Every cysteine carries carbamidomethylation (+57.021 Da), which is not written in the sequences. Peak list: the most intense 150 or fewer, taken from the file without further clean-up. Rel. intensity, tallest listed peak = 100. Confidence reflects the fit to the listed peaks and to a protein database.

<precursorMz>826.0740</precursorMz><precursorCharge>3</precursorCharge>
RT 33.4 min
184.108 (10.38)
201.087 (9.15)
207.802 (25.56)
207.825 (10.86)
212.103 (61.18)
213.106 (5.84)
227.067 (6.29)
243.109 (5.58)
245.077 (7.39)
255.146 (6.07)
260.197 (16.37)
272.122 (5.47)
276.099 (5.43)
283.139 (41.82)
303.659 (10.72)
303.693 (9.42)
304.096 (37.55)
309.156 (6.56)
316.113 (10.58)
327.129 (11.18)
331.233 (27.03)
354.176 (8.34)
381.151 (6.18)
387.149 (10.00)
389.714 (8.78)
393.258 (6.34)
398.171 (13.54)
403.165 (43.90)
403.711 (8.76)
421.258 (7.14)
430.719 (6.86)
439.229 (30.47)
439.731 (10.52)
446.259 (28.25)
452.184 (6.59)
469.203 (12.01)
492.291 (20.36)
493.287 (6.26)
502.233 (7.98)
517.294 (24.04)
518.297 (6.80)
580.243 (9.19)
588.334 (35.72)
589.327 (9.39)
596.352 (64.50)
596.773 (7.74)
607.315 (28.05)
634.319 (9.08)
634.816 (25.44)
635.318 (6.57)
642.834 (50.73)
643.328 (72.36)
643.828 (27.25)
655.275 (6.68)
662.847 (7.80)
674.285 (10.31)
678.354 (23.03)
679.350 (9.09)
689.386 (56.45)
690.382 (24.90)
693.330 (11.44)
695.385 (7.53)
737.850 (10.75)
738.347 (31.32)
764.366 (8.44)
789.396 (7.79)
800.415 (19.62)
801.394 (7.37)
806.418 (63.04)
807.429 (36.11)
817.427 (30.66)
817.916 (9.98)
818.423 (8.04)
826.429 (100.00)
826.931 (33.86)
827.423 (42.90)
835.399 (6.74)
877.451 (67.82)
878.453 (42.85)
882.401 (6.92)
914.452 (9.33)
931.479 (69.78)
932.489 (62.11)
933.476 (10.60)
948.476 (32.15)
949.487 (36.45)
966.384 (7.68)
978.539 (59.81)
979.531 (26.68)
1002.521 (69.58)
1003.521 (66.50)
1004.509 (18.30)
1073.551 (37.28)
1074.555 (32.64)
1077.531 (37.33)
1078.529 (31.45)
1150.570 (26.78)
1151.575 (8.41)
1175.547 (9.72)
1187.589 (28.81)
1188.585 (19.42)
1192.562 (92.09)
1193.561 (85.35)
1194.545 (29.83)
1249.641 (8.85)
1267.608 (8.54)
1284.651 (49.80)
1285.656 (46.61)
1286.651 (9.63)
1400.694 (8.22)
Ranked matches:
1) LLGHADAQAAEDPNAANQTAADAIK (99%)
Modifications: none | Elemental formula: C103H166N32O39 | Precursor mass error: +0.5 ppm | Intensity explained: 65% | Backbone bonds with an ion: 20 of 24 | Observed mass: 2475.200 Da | Stretches of unproven order: L1-H4, I24-K25
Fragment ions: 260.197 y2+, 331.233 y3+, 446.259 y4+, 517.294 y5+, 588.334 y6+, 689.386 y7+, 817.427 y8+, 931.479 y9+, 1002.521 y10+, 1073.551 y11+, 1187.589 y12+, 1284.651 y13+, 642.834 y13++, 421.258 b4+, 492.291 b5+, 607.315 b6+, 678.354 b7+, 806.418 b8+, 403.711 b8++, 877.451 b9+, 439.229 b9++, 948.476 b10+, 1077.531 b11+, 1192.562 b12+, 596.773 b12++, 737.850 b15++, 800.415 y8-NH3+, 914.452 y9-NH3+, 1267.608 y13-NH3+, 634.319 y13-NH3++, 789.396 b8-NH3+, 430.719 b9-NH3++, 1175.547 b12-NH3+, 693.330 b14-H2O++, 764.366 b16-H2O++, 393.258 a4+, 184.108 int. PN-CO, 201.087 int. AE, 212.103 int. PN, 227.067 int. ED-H2O, 243.109 int. NQ, 245.077 int. ED, 272.122 int. AAE, 283.139 int. PNA, 316.113 int. AED, 327.129 int. DPN, 354.176 int. PNAA, 381.151 int. GHAD, 387.149 int. AAED, 213.106 int. PN isotope, 439.731 b9++ isotope, 518.297 y5+ isotope, 807.429 b8+ isotope, 878.453 b9+ isotope, 932.489 y9+ isotope, 949.487 b10+ isotope, 1003.521 y10+ isotope, 1074.555 y11+ isotope, 1078.529 b11+ isotope, 1188.585 y12+ isotope, 1193.561 b12+ isotope, 1285.656 y13+ isotope, 1286.651 y13+ 2nd isotope

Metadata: Organism of origin: Burkholderia sp. H5.7(2011). Cell pellets lysed in SDS buffer with freeze-thaw and bead beating; SDS-PAGE lanes cut into four sections, in-gel trypsin digestion; nanoLC C18 60 min gradient, Q Exactive HF data-dependent MS/MS; three technical replicates. Digested with trypsin.